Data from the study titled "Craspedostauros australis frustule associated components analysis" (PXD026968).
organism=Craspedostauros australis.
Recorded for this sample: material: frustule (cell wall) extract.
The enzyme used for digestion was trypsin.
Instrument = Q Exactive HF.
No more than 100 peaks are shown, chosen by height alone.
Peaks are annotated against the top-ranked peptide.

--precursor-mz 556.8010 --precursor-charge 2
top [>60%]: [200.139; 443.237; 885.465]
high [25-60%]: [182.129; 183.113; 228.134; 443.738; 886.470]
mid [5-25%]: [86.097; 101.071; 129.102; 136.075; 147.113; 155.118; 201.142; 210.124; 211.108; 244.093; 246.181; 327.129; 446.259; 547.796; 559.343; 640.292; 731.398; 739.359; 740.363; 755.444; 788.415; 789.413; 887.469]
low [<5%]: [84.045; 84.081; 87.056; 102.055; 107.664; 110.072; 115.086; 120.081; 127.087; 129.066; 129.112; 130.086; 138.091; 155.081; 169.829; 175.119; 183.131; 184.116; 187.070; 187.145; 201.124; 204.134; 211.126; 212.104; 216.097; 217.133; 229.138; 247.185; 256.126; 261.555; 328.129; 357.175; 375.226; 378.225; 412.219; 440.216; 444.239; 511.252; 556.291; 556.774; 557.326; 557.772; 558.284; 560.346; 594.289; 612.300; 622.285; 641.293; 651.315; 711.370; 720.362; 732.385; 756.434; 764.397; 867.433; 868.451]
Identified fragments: 84.045 -> Imm-E-H2O, 84.081 -> Imm-K-NH3, 86.097 -> Imm-L/I, 101.071 -> a1+, 102.055 -> Imm-E, 127.087 -> internal PG-CO, 129.102 -> y1-H2O+, 130.086 -> y1-NH3+, 147.113 -> y1+, 155.081 -> internal PG, 200.139 -> a2+, 201.142 -> a2+ isotope, 210.124 -> b2-H2O+, 211.108 -> b2-NH3+, 211.126 -> b2-H2O+ isotope, 212.104 -> internal PGG, 228.134 -> b2+, 229.138 -> b2+ isotope, 246.181 -> y2+, 247.185 -> y2+ isotope, 327.129 -> internal PGGD, 328.129 -> internal PGGD isotope, 357.175 -> internal GDLA, 375.226 -> y3+, 440.216 -> internal PGGDL, 443.237 -> y9++, 443.738 -> y9++ isotope, 444.239 -> y9++ 2nd isotope, 446.259 -> y4+, 511.252 -> internal PGGDLA, 547.796 -> precursor-H2O++, 559.343 -> y5+, 560.346 -> y5+ isotope, 720.362 -> b8-H2O+, 731.398 -> y7+, 788.415 -> y8+, 789.413 -> y8+ isotope, 868.451 -> y9-NH3+, 885.465 -> y9+, 886.470 -> y9+ isotope, 887.469 -> y9+ 2nd isotope
Likeliest peptide: QVPGGDLAEVK
Assignment confidence: secure, 99%
Alternative assignments: nothing close
Modifications: none | Monoisotopic mass: 1111.5873 Da | Explained intensity: 73% | Bonds covered: 8 of 10 | Residues whose order the peaks leave open: Q1-V2, G5-D6